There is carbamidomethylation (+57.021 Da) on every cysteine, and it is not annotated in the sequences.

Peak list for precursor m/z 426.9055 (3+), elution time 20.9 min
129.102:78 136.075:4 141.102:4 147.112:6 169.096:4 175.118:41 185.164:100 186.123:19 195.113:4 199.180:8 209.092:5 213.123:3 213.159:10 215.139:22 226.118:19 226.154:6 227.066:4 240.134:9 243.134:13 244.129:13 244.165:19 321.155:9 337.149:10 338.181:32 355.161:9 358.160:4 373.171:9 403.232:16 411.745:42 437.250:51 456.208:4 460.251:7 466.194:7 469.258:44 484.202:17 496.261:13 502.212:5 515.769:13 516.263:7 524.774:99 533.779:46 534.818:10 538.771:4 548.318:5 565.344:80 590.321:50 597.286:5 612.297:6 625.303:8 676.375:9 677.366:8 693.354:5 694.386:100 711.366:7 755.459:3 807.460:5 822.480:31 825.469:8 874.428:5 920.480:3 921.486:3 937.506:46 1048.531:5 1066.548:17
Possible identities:
  VIEDKEKVYR [very strong]
Elemental formula: C57H95N15O18
Precursor mass error: -2.6 ppm
Share of listed intensity explained: 74%
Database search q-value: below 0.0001
Protein's organism: Flavobacterium johnsoniae
Order not shown by the fragments: none
Assigned peaks: immonium Y = 136.075 | y1 = 175.118 | a2 = 185.164 | b2 = 213.159 | IE-CO internal = 215.139 | IE internal = 243.134 | DK internal = 244.129 | y2-NH3 = 321.155 | y2 = 338.181 | EDK-H2O internal = 355.161 | IED internal = 358.160 | EDK internal = 373.171 | y6-NH3²⁺ = 403.232 | y6²⁺ = 411.745 | y3 = 437.250 | y7-H2O²⁺ = 460.251 | y7²⁺ = 469.258 | EDKE internal = 502.212 | y8-H2O²⁺ = 524.774 | y8²⁺ = 533.779 | y4-NH3 = 548.318 | y4 = 565.344 | y9²⁺ = 590.321 | y5-H2O = 676.375 | y5-NH3 = 677.366 | y5 = 694.386 | y6 = 822.480 | y7-NH3 = 920.480 | y7-NH3+i = 921.486 | y7 = 937.506 | y8-H2O = 1048.531 | y8 = 1066.548

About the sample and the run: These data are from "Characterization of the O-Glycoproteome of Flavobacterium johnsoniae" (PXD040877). Species sampled: Flavobacterium johnsoniae UW101. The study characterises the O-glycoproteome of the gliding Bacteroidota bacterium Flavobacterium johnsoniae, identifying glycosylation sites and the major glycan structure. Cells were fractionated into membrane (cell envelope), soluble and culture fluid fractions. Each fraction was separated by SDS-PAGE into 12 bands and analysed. Digest: trypsin. The measurements were made on Orbitrap Fusion Lumos.